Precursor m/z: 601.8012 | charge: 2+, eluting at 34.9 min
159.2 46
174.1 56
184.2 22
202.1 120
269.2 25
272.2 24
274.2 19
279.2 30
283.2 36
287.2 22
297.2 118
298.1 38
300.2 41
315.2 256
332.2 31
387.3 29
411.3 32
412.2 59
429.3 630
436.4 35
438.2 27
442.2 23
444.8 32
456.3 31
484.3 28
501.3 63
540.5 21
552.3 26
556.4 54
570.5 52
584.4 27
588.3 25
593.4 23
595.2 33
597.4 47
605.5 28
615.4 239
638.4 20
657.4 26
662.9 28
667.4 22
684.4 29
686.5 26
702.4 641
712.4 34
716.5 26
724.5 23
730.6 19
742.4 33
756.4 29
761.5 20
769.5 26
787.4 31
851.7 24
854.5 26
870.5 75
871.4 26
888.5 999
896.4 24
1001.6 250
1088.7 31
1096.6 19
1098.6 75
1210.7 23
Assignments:
332.2: y3
429.3: y4
615.4: y5
702.4: y6
888.5: y7
444.8: y7^2
1001.6: y8
1088.7: y9
202.1: b2
315.2: b3
501.3: b4
588.3: b5
411.3: y4-H2O
412.2: y4-NH3
597.4: y5-H2O
684.4: y6-H2O
870.5: y7-H2O
184.2: b2-H2O
297.2: b3-H2O
484.3: b4-NH3
756.4: b6-H2O
854.5: b7-NH3
174.1: a2
287.2: a3
159.2: immonium W
Likeliest peptide: NSLWSWPNAK
P(correct): 99%
Runners-up: none
Elemental formula: C56H79N15O15
Calculated mass: 1201.5880 Da
Explained intensity: 77%
Bonds covered: 7 of 9
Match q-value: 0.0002
Measured neutral mass: 1201.588 Da

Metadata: Protease: trypsin. Instrument: Orbitrap Fusion Lumos. MS2 resolution: low (0.5 m/z tolerance).